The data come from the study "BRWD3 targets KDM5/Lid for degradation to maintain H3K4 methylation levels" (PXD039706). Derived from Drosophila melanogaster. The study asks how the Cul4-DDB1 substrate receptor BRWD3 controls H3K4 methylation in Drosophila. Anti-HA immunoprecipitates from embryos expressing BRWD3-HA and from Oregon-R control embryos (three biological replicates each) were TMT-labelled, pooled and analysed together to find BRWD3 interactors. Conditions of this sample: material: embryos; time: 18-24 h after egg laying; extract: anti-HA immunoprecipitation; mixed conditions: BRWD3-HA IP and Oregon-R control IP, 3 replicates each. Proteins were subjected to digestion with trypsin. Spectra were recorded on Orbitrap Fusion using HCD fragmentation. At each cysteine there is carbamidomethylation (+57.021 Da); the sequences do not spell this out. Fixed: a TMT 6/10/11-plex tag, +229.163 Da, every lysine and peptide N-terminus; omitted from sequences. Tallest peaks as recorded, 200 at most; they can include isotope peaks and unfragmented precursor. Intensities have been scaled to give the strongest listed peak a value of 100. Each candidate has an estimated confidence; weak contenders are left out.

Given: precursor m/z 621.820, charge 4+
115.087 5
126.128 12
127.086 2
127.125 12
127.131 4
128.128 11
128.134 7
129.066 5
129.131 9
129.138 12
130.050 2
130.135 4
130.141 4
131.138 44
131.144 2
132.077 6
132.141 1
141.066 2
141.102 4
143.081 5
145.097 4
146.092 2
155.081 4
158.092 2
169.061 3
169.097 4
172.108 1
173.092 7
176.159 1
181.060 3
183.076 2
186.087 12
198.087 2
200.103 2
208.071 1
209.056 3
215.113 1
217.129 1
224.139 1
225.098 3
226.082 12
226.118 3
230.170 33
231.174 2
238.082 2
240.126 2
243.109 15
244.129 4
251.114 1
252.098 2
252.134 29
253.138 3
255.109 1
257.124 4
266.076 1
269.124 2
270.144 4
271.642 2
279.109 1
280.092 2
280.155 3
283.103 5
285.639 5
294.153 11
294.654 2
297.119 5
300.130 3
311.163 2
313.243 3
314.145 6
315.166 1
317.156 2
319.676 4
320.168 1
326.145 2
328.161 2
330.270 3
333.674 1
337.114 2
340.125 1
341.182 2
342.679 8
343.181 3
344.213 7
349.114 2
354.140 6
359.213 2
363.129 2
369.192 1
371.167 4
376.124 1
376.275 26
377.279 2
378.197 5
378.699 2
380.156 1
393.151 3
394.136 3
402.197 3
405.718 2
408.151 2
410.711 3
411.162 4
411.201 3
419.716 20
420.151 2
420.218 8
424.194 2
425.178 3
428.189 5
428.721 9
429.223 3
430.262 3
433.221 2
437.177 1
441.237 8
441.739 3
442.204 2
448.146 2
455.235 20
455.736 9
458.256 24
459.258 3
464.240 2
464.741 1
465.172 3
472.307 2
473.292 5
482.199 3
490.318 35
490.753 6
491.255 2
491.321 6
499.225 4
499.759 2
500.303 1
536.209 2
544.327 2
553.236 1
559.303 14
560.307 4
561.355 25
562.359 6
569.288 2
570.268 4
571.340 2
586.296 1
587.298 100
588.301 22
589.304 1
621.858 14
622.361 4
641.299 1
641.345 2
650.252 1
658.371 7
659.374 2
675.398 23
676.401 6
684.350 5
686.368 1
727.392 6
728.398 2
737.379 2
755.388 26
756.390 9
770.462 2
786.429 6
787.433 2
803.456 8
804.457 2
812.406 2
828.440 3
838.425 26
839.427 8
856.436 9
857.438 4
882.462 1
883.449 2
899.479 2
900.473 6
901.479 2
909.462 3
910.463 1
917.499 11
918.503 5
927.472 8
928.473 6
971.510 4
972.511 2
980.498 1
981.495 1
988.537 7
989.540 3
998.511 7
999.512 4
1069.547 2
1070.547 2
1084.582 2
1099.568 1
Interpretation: NNEPATAAAGQNQANQNANK
Est. probability: 99%
PTMs: only the fixed ones; Chemical formula: C95[13C]8H168N32[15N]2O37; Explained intensity: 72%; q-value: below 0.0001; Measured neutral mass: 2483.251 Da; Residues the ladder does not order: G10-Q13
Marked peaks:
b3 587.298
reporter ion 131.138
y2 490.318
tag ion 230.170
internal PAT-18 252.134
b5 755.388
b6-18 838.425
y1 376.275
y3 561.355
b2 458.256
y4 675.398
b3 13C 588.301
internal QN 243.109
a3 559.303
reporter ion 126.128
reporter ion 127.125
reporter ion 129.138
internal GQ 186.087
y6 917.499
reporter ion 128.128
b6 856.436
b5 13C 756.390
reporter ion 129.131
b6-18 13C 839.427
b7 927.472
y5 803.456
y7 988.537
b8 998.511
internal AT 173.092
y4-17 658.371
reporter ion 128.134
b1 344.213
y6-17 900.473
a5 727.392
y2 13C 491.321
y3 13C 562.359
y5-17 786.429
y4 13C 676.401
internal NQA 314.145
b7 13C 928.473
internal AA 143.081
y2-17 473.292
b4 684.350
y6 13C 918.503
internal AA-28 115.087
internal AG 129.066
internal GQNQ 428.189
internal AT-28 145.097
reporter ion 130.135
internal PA 169.097
y7-17 971.510
reporter ion 130.141
internal QNQ 371.167
internal ATA 244.129
a3 13C 560.307
internal PAT 270.144
internal AGQ 257.124
b3-17 570.268
b8 13C 999.512
internal AT-18 155.081
b6 13C 857.438
internal PA-28 141.102
reporter ion 127.131
internal GQN 300.130
b2 13C 459.258
y7 13C 989.540
a2 430.262
b7-18 909.462
a6 828.440
internal ATA-18 226.118
internal PAT-18 13C 253.138
y1 13C 377.279
tag ion 13C 231.174
b9 1069.547
y5 13C 804.457
y6-17 13C 901.479
internal QNQA 442.204
internal QA 200.103
y5-17 13C 787.433
y4-17 13C 659.374
b5-18 737.379
reporter ion 131.144
internal GQ-28 158.092
b3-18 569.288
a7 899.479
b9 13C 1070.547
a5 13C 728.398
y7-17 13C 972.511
y3-17 544.327
internal AAGQ 328.161
internal PATA 341.182
y2-18 472.307
b7-18 13C 910.463
y8-17 1099.568
b8-18 980.498
reporter ion 13C 132.141
internal QN-28 215.113
b3 13C2 589.304
internal QA-28 172.108
b8-18 13C 981.495
internal ATAA 315.166